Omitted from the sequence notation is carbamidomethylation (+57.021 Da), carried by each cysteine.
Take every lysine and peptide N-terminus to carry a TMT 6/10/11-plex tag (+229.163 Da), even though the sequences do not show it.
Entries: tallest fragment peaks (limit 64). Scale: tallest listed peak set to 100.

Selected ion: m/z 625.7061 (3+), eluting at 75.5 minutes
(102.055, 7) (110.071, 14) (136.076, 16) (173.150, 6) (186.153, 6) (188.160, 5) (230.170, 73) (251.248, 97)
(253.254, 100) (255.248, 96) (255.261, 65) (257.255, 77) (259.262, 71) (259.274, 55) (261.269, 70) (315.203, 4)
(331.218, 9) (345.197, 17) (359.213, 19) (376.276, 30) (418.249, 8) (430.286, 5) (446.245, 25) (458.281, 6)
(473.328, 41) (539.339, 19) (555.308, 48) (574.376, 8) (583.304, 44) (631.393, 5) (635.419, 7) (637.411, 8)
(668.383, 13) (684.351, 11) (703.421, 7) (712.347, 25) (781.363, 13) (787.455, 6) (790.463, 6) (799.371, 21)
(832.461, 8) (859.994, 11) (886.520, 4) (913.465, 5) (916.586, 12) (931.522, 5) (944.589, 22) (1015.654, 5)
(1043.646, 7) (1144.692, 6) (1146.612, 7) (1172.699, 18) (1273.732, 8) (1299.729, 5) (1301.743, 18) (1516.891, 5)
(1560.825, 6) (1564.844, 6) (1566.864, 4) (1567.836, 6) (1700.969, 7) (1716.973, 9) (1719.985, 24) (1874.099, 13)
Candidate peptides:
  EVKEVEETPK - 0.99
Modified residues: only the fixed ones
Precursor error: -0.2 ppm
Intensity explained: 23%
Bond coverage: 8 of 9
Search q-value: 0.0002
Precursor neutral mass: 1874.096 Da
Fragment assignments: y(1) 376.276 | y(2) 473.328 | y(3) 574.376 | y(4) 703.421 | y(5) 832.461 | y(6) 931.522 | y(9) 1516.891 | b(1) 359.213 | b(2) 458.281 | b(4) 944.589 | b(5) 1043.646 | b(6) 1172.699 | b(7) 1301.743 | a(1) 331.218 | a(2) 430.286 | a(4) 916.586 | a(5) 1015.654 | a(6) 1144.692 | a(7) 1273.732 | immonium E 102.055 | cleaved tag 230.170
Likely co-fragmented peptide: DTHESYNMEYK [z=3] - b(2) 446.245 | y(2) 539.339 | b(3) 583.304 | y(3) 668.383 | b(4) 712.347 | y(5) 913.465

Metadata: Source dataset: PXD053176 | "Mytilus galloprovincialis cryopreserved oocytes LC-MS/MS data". The sample material stems from Mytilus galloprovincialis. Sample details: material: oocytes; multiplexed conditions: seawater control, DMSO 1.5 M, ethylene glycol 1.5 M, each cryoprotectant with flash freezing or monitored slow freezing; fraction: 3. The digest was prepared with trypsin. Data acquired on LTQ Orbitrap Elite.